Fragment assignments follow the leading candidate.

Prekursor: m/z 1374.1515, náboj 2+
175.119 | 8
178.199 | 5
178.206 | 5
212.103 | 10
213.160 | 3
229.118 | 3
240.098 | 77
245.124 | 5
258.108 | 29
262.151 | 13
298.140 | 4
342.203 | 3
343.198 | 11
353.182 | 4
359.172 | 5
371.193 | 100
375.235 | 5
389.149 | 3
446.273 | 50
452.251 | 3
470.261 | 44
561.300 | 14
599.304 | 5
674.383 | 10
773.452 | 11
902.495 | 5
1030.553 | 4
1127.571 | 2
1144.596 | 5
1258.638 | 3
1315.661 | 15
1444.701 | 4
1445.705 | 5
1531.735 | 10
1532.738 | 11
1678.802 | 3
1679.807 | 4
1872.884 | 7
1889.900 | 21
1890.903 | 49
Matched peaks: y1 175.119; y2 262.151; y3 375.235; y4 446.273; y5 561.300; y6 674.383; y7 773.452; y8 902.495; y9 1030.553; y10 1144.596; y11 1258.638; y12 1315.661; y13 1444.701; y14 1531.735; y15 1678.802; y17 1889.900; b2 258.108; b3 371.193; b4 470.261; b5 599.304; y2-NH3 245.124; y10-NH3 1127.571; y17-NH3 1872.884; b2-H2O 240.098; b3-H2O 353.182; b4-H2O 452.251; a3 343.198; int(PN) 212.103; int(LV) 213.160; int(VE) 229.118; int(LVE) 342.203; int(PNF) 359.172; int(VEC(cam)) 389.149; y13 isotope 1445.705; y14 isotope 1532.738; y15 isotope 1679.807
Call: (ac)-SQLVEC(cam)VPNFSEGNNQEVIDAISR
Match confidence: 99%
Competing matches: nothing close
Modified residues: acetylation on the N-terminus and carbamidomethylation on C6 | Calculated mass: 2746.2868 Da | Precursor error: +0.6 ppm | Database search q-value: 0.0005 | Organism: Mus musculus | Stretches of unproven order: S1-Q2, C6-V7, P8-N9

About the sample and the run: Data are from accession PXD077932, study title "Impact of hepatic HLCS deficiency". Sampled organism(s): Mus musculus. Sample conditions: run type: fraction series; material: liver; genotype: Hlcs floxed; time: 24 h fasted; tmt mix: eGFP-injected control and iCre-injected Hlcs liver knockout; fraction: 22. The protease here was trypsin. Spectra were recorded on Orbitrap Fusion Lumos using HCD fragmentation.